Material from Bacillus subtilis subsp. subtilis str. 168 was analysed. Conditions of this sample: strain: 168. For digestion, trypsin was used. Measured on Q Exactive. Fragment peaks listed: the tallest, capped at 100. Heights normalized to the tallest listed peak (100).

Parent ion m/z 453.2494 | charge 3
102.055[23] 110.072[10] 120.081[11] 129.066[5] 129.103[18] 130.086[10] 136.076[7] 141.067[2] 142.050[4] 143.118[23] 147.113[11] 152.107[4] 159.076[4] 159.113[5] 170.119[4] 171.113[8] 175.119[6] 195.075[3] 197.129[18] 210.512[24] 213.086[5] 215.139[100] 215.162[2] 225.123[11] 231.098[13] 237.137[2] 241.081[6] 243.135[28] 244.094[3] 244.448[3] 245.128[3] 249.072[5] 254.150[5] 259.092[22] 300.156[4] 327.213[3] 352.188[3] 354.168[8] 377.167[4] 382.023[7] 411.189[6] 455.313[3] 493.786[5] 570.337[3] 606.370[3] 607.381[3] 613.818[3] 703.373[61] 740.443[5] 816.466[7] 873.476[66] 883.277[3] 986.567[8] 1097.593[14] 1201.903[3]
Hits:
- LEELGLGLRKDD (confidence 99%)
Monoisotopic mass: 1356.7249 Da; Bonds covered: 7 of 11; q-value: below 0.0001; Protein: DNA-directed RNA polymerase subunit alpha (rpoA, P20429); Location: 303-314; Protein's organism: Bacillus subtilis; Stretches of unproven order: L1-E2, G7-R9
Explained peaks:
215.139  a2
873.476  y8
703.373  y6
243.135  b2
143.118  int LG-CO
102.055  immonium E
259.092  int EE
1097.593  y10-H2O
231.098  int EE-CO
225.123  b2-H2O
986.567  y9
354.168  b3-H2O
171.113  int LG
816.466  y7
241.081  int EE-H2O
493.786  y9++
249.072  y2
377.167  y3
300.156  int ELG
352.188  y6++
327.213  int GLR
455.313  int GLRK
613.818  y11-H2O++